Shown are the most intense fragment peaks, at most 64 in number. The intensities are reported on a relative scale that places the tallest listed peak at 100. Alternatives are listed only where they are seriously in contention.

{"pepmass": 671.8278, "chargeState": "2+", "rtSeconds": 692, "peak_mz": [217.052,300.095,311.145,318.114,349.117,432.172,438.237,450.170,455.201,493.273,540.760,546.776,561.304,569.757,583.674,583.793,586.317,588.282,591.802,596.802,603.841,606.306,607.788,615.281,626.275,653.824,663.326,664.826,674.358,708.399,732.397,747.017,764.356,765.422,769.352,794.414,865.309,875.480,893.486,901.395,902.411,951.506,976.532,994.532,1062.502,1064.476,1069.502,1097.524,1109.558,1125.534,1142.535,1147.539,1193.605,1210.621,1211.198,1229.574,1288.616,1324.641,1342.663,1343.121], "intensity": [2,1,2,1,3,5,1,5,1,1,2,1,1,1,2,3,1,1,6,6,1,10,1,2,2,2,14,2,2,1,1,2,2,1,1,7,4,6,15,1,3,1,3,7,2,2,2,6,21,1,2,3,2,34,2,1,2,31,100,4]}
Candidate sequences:
1. ISQIHQSVTDTN (0.99)
Chemical formula: C55H91N17O22 | Error: -8.5 ppm | Backbone bonds with an ion: 9 of 11 | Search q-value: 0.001 | Protein match: Keratin, type II cytoskeletal 2 epidermal (KRT2, P35908) | Position in protein: 321-332 | Species: Homo sapiens | Neutral mass: 1341.641 Da | Cleavage: one end was not made by the enzyme | Order not shown by the fragments: Q3-I4, Q6-S7
Labelled peaks: 432.17 [y4-H2O], 438.24 [b8-H2O 2+], 546.78 [b10-NH3 2+], 561.30 [b5-H2O], 596.80 [b11-H2O 2+], 615.28 [y11 2+], 663.33 [p-NH3 2+], 764.36 [y7], 794.41 [b7], 875.48 [b8-H2O], 893.49 [b8], 901.40 [y8], 976.53 [b9-H2O], 994.53 [b9], 1109.56 [b10], 1125.53 [y10-NH3], 1142.54 [y10], 1210.62 [b11], 1229.57 [y11], 1342.66 [p]

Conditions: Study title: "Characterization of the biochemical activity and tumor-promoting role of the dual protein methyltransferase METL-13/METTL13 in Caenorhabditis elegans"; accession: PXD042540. Organism of origin: Caenorhabditis elegans. enzyme=Glu-C.